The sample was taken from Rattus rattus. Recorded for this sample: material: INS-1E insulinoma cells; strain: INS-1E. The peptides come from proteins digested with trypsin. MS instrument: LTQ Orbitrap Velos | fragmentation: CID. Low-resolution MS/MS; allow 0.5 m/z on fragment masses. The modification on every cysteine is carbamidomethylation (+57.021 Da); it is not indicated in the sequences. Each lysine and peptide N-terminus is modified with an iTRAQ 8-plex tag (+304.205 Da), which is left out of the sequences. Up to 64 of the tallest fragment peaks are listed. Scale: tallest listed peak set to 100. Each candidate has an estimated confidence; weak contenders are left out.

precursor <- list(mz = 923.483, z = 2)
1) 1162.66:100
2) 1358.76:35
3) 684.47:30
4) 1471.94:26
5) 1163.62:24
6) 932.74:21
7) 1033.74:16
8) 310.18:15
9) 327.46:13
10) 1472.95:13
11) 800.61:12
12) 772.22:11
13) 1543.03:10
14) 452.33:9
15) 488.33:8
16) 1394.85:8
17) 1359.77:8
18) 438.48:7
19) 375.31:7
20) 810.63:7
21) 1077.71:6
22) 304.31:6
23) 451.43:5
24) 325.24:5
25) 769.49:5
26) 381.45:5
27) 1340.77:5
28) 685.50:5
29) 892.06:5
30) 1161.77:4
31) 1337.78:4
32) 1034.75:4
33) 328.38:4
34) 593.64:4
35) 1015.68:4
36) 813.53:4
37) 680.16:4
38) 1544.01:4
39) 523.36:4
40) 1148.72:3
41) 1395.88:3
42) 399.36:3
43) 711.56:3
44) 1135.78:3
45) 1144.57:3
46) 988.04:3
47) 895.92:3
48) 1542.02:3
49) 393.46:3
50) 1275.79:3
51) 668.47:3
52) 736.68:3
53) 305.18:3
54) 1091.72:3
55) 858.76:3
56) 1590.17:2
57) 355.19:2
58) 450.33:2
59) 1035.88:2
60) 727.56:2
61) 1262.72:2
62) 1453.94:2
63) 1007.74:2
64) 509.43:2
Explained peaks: y3 304.31, y4 375.31, y5 488.33, y7 684.47, y8 813.53, y10 1077.71, y12 1337.78, y13 1394.85, b1 452.33, b2 509.43, b4 769.49, b5 932.74, b6 1033.74, b7 1162.66, b9 1358.76, b10 1471.94, b11 1543.03, b6-H2O 1015.68, b7-H2O 1144.57, b9-H2O 1340.77, b10-H2O 1453.94, y7 isotope 685.50, b6 isotope 1034.75, b7 isotope 1163.62, b9 isotope 1359.77, y13 isotope 1395.88, b10 isotope 1472.95, b11 isotope 1544.01
Best match: FGPYYTEPVIAGLD (0.99)
PTMs: only the fixed ones
Formula: C81[13C]7H128N17[15N]O25
Bonds covered: 9 of 13
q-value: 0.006
Peptide ends: one end was not made by the enzyme
Stretches of unproven order: P3-Y4, P8-V9, G12-D14